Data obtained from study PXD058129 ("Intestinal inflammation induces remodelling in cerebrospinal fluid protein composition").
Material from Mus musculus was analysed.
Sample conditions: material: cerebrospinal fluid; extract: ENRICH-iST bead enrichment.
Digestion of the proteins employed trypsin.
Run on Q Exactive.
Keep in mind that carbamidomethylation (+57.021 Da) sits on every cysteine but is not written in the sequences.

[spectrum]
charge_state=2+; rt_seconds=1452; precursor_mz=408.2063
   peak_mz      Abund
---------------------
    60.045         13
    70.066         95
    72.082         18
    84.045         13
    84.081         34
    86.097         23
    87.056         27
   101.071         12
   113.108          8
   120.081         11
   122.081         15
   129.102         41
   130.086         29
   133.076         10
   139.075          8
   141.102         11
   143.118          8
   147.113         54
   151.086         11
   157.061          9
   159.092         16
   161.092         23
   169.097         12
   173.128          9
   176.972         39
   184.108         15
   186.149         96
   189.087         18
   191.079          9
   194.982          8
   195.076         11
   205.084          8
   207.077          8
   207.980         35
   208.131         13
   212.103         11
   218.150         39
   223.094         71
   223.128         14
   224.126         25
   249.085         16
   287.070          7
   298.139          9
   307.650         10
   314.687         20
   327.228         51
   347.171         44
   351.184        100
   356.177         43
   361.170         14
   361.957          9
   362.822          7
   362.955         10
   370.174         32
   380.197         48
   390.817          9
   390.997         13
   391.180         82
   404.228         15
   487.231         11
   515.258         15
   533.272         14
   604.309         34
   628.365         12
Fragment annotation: 147.113 -> y1 | 218.150 -> y2 | 404.228 -> y3 | 533.272 -> y4 | 604.309 -> y5 | 351.184 -> y6^2+ | 212.103 -> b2 | 129.102 -> y1-18 | 130.086 -> y1-17 | 515.258 -> y4-18 | 195.076 -> b2-17 | 87.056 -> a1 | 184.108 -> a2 | 298.139 -> internal PAE | 70.066 -> immonium P | 84.045 -> immonium E-18 | 84.081 -> immonium K-17 | 159.092 -> immonium W
Leading candidate: NPAEWAK
Conf.: high, 99%
Modified residues: none
Formula: C37H54N10O11
Calculated monoisotopic mass: 814.3974 Da
Mass error: +0.9 ppm
Intensity explained: 37%
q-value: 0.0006
Residues the ladder does not order: none